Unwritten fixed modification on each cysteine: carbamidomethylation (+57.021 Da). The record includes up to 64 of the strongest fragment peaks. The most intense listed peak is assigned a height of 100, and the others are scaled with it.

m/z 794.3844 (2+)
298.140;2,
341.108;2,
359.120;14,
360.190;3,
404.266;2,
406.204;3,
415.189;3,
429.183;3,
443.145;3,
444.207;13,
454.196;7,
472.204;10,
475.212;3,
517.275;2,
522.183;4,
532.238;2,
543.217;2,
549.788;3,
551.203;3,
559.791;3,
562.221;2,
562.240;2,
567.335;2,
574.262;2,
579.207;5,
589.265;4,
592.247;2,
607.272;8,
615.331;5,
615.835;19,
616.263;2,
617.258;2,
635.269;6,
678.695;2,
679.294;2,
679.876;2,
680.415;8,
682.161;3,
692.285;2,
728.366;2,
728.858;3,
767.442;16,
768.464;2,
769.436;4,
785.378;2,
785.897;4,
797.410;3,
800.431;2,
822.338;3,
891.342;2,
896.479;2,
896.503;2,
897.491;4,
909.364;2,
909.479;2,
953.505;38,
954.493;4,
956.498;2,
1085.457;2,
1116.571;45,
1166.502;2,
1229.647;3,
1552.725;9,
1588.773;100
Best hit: GGDEIYGESIYTKR 99%
Modifications: none | Calculated mass: 1586.7577 Da | Explained intensity: 46% | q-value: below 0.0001 | Measured neutral mass: 1586.754 Da
What each peak is:
404.266,y3
680.415,y5
767.442,y6
896.479,y7
953.505,y8
1116.571,y9
1229.647,y10
615.331,y10(2+)
359.120,b4
472.204,b5
635.269,b6
692.285,b7
549.788,y9-H2O(2+)
728.366,y12-H2O(2+)
728.858,y12-NH3(2+)
341.108,b4-H2O
454.196,b5-H2O
617.258,b6-H2O
1166.502,b11-H2O
444.207,a5
607.272,a6
785.378,precursor-H2O(2+)

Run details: The sample was obtained from Flavobacterium johnsoniae. Experimental condition: medium: CYE medium. The protein sample was treated with trypsin for digestion. Data were collected on timsTOF Pro.